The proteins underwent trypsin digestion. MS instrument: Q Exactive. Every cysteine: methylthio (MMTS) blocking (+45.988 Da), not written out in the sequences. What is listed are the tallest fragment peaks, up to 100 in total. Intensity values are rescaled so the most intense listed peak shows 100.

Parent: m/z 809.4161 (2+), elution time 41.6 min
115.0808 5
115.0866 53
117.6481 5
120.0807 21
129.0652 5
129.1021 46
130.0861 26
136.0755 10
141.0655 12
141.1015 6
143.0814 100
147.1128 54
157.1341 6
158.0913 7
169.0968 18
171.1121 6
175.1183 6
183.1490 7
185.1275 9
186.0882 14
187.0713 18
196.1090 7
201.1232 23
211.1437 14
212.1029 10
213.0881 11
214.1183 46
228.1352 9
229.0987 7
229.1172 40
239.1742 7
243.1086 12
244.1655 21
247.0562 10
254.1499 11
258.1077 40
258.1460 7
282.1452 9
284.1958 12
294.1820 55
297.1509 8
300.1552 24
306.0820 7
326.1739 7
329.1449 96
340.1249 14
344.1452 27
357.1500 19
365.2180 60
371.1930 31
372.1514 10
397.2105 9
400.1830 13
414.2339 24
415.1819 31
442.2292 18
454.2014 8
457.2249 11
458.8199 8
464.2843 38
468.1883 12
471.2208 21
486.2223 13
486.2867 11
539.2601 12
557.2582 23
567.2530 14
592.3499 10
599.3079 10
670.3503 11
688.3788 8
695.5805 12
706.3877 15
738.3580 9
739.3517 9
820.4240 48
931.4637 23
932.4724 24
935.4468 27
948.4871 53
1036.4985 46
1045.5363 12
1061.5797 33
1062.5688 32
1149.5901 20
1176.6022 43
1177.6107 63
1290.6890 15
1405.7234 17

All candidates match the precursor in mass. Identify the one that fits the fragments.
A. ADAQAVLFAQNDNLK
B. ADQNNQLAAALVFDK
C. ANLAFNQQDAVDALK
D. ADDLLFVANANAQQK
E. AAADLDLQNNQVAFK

(E)
How many b and y ions match? 4 for A, 2 for B, 2 for C, 3 for D and 15 for E.

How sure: 99%
Fragment annotation:
| m/z | ion |
|---|---|
| 115.0866 | a2 |
| 120.0807 | imm. F |
| 129.1021 | y1-H2O |
| 130.0861 | y1-NH3 |
| 143.0814 | b2 |
| 147.1128 | y1 |
| 171.1121 | internal VA |
| 187.0713 | internal AD |
| 196.1090 | b3-H2O |
| 201.1232 | internal DL-CO |
| 214.1183 | b3 |
| 228.1352 | internal QV |
| 229.1172 | internal DL |
| 243.1086 | internal QN |
| 258.1077 | internal AAD |
| 294.1820 | y2 |
| 300.1552 | internal ADL |
| 329.1449 | b4 |
| 344.1452 | internal DLD |
| 357.1500 | internal QNN |
| 365.2180 | y3 |
| 371.1930 | internal AADL |
| 414.2339 | a5 |
| 415.1819 | internal ADLD |
| 442.2292 | b5 |
| 464.2843 | y4 |
| 471.2208 | internal DLQN |
| 557.2582 | b6 |
| 592.3499 | y5 |
| 706.3877 | y6 |
| 820.4240 | y7 |
| 931.4637 | y8-NH3 |
| 932.4724 | y8-NH3 M+1 |
| 948.4871 | y8 |
| 1061.5797 | y9 |
| 1176.6022 | y10 |